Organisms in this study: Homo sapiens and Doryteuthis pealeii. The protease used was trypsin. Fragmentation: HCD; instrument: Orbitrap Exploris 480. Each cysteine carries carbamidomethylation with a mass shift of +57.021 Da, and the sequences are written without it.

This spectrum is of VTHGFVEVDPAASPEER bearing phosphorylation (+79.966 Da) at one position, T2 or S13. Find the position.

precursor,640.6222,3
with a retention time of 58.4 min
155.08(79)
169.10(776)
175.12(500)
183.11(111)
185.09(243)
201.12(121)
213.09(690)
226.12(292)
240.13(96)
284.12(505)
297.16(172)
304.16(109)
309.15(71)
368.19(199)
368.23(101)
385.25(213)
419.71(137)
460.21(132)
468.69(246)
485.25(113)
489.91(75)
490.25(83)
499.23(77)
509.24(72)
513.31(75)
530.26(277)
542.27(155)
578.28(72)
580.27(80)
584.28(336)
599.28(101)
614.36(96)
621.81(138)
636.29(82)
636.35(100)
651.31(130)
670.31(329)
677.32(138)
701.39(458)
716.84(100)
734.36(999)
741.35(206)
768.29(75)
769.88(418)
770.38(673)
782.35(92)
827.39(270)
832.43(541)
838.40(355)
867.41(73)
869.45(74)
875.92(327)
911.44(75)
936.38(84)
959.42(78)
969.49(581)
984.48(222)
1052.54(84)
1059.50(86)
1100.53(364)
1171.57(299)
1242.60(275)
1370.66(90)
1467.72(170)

The modified residue is S13: VTHGFVEVDPAAS(+79.97)PEER. Fits S13, not T2: y8++ at 468.69, b7 at 770.38 and b9 at 984.48.

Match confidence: near certain
Annotation: b7 (770.38); internal DPA (284.12); y1 (175.12); y8-H3PO4 (838.40); y6-H3PO4 (670.31); y4 (530.26); y8++ (468.69); b9 (984.48); y7-H3PO4 (741.35); b5 (542.27); y8-H3PO4++ (419.71); b2 (201.12); b2-H2O (183.11); y2 (304.16); y5-H3PO4 (599.28); internal PAA (240.13); y8 (936.38); y6 (768.29); b8 (869.45)